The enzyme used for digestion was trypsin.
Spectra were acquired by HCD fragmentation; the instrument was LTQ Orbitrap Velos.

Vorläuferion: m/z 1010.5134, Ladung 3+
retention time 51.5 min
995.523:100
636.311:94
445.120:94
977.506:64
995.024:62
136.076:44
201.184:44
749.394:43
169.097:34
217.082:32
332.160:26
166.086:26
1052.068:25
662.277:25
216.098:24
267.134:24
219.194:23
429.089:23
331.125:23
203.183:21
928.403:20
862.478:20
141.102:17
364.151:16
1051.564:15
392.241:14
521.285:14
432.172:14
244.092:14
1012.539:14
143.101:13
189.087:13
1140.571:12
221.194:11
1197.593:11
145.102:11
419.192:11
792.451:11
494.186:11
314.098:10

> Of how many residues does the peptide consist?
It has 21 residues.

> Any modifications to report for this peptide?
Yes. What should be reported: an iTRAQ 8-plex tag on the N-terminus and an iTRAQ 8-plex tag on K11.

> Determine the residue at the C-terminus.
Phenylalanine, symbol F.

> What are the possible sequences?
- [+304.2054]-SEDILDYGPFK[+304.2054]DIPAYSQDTF [confident]

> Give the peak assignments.
136.076 imm(Y) | 141.102 int. PA-CO | 166.086 y1 | 169.097 int. PA | 189.087 int. DT-CO | 216.098 int. SQ | 217.082 int. DT | 244.092 int. QD | 267.134 y2 | 331.125 int. SQD | 332.160 int. PAY | 364.151 y3-H2O | 392.241 b1 | 419.192 int. PAYS | 432.172 int. SQDT | 494.186 int. YSQD | 521.285 b2 | 636.311 b3 | 662.277 int. PAYSQD | 749.394 b4 | 792.451 int. PFK[+304.2054]D | 862.478 b5 | 928.403 y8 | 977.506 b6 | 995.024 b12++ | 995.523 b12++ isotope | 1051.564 b13++ | 1052.068 b13++ isotope | 1140.571 b7 | 1197.593 b8